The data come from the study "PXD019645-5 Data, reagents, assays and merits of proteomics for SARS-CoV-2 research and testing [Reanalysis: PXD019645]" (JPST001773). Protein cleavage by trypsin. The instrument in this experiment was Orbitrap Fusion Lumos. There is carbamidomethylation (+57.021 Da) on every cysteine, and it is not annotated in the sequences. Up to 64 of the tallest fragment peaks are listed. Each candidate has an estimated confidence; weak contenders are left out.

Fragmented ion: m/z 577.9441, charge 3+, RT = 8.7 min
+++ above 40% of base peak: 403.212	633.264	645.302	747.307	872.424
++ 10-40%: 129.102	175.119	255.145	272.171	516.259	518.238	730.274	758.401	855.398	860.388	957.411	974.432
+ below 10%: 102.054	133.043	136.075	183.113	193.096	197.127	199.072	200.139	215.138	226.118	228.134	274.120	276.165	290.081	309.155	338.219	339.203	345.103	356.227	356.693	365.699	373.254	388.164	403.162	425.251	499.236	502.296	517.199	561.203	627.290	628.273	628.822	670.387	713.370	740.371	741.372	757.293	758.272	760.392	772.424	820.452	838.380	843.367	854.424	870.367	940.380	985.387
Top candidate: KNLCEININDDMPR
Probability correct: 0.99
Modifications: only the fixed ones
Chemical formula: C70H118N22O25S2
Calculated mass: 1730.8080 Da
Mass error: +1.4 ppm
Backbone bonds with an ion: 11 of 13
Fragment ions:
- 102.054: imm E
- 133.043: imm C(cam)
- 175.119: y1
- 200.139: int(NL-CO)
- 226.118: b2-NH3
- 228.134: int(NL)
- 255.145: y2-NH3
- 272.171: y2
- 274.120: int(LC)
- 290.081: int(CE)
- 338.219: b3-H2O
- 339.203: b3-NH3
- 345.103: int(NDD)
- 356.227: b3
- 388.164: int(NLC)
- 403.162: int(LCE)
- 403.212: y3
- 499.236: b4-NH3
- 516.259: b4
- 518.238: y4
- 627.290: b5-H2O
- 628.273: b5-NH3
- 633.264: y5
- 645.302: b5
- 730.274: y6-NH3
- 740.371: b6-H2O
- 747.307: y6
- 843.367: y7-NH3
- 854.424: b7-H2O
- 855.398: b7-NH3
- 860.388: y7
- 872.424: b7
- 957.411: y8-NH3
- 974.432: y8